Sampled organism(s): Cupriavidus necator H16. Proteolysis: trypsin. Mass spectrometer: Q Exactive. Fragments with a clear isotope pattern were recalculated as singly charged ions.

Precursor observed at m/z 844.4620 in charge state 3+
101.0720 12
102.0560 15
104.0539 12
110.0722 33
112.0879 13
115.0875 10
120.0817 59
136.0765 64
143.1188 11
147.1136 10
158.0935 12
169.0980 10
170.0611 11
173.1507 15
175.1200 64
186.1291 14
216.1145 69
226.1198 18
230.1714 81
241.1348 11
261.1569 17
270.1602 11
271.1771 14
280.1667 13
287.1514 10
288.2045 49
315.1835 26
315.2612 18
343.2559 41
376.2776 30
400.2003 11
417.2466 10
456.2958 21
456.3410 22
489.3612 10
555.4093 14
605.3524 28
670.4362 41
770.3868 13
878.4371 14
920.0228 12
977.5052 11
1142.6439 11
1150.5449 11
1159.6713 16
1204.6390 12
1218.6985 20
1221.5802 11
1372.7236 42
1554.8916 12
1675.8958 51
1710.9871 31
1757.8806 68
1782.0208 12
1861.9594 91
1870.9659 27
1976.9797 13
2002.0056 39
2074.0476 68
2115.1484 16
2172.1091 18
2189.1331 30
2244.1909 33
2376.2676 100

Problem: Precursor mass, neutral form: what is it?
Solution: It is 2530.364 Da, since (m/z − 1.00728) × 3 gives that value.

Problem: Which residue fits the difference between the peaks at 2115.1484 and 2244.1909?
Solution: Gap of 129.0425 observed, consistent with residue mass 129.0426 for glutamate (E).

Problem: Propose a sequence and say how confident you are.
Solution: (tmt)-LLVDGEFRPAGGIVGAGFEELR (very strong, 99%)

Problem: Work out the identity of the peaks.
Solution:
102.0560	immonium E
112.0879	immonium R-NH3
120.0817	immonium F
158.0935	y1-NH3
169.0980	internal PA
175.1200	y1
226.1198	internal PAG
230.1714	cleaved tag
271.1771	y2-NH3
288.2045	y2
315.2612	a1
343.2559	b1
417.2466	y3
456.3410	b2
555.4093	b3
670.4362	b4
878.4371	y8
920.0228	b17++
977.5052	y9
1142.6439	b8-NH3
1159.6713	b8
1204.6390	y12
1372.7236	y14
1554.8916	b13
1675.8958	y16
1710.9871	b15
1782.0208	b16
1861.9594	y18
1976.9797	y19
2115.1484	b19
2172.1091	y21-NH3
2189.1331	y21
2244.1909	b20

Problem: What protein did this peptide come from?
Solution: MaoC family dehydratase (H16_A1714, Q0K0C2), residues 68 to 89.

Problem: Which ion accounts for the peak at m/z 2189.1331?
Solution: m/z 2189.1331 is y21: the last 21 residues (LVDGEFRPAGGIVGAGFEELR), charge 1+.

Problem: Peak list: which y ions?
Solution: y1, y2, y3, y8, y9, y12, y14, y16, y18, y19 and y21.